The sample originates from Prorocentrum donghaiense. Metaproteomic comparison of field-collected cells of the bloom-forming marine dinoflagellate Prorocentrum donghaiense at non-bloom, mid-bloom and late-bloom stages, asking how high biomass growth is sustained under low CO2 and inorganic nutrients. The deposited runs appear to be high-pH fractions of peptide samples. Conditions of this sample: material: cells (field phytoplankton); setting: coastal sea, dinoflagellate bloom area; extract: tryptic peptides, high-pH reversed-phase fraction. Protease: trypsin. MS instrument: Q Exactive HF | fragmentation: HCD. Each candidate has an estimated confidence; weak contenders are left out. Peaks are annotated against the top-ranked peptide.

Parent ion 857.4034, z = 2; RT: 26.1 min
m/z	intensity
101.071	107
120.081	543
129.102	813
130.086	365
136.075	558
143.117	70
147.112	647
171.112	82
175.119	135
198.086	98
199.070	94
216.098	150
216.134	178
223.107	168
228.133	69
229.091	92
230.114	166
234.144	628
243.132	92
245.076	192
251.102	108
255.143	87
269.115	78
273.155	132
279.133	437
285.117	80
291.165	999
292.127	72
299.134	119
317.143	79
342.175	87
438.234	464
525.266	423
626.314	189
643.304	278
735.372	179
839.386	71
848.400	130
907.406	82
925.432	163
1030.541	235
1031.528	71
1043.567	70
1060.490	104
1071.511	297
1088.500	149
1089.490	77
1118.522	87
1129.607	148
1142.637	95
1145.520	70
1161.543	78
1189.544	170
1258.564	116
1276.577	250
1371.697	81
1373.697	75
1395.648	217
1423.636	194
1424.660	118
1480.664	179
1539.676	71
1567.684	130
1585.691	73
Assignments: 291.165 y3+, 129.102 y1-H2O+, 147.112 y1+, 234.144 y2+, 136.075 Imm-Y, 120.081 Imm-F, 438.234 y4+, 525.266 y5+, 130.086 y1-NH3+, 1071.511 y10+, 643.304 b5+, 1276.577 b11+, 1395.648 a12+, 1423.636 b12+, 245.076 b2+, 626.314 y6+, 735.372 y13++, 1480.664 b13+, 216.134 y2-H2O+, 1189.544 b10+, 925.432 b8+, 1088.500 b9+, 273.155 y3-H2O+, 848.400 precursor-H2O++, 1258.564 b11-H2O+, 243.132 int. LE, 1161.543 a10+, 292.127 int. SFG
Suggested sequence: EDLERPANYTSFGSK
Confidence: almost certain, 99%
Monoisotopic mass: 1712.8006 Da | Mass error: -4.9 ppm | Intensity explained: 69% | Bonds covered: 9 of 14 | Residues whose order the peaks leave open: E1-D2, L3-R5, P6-N8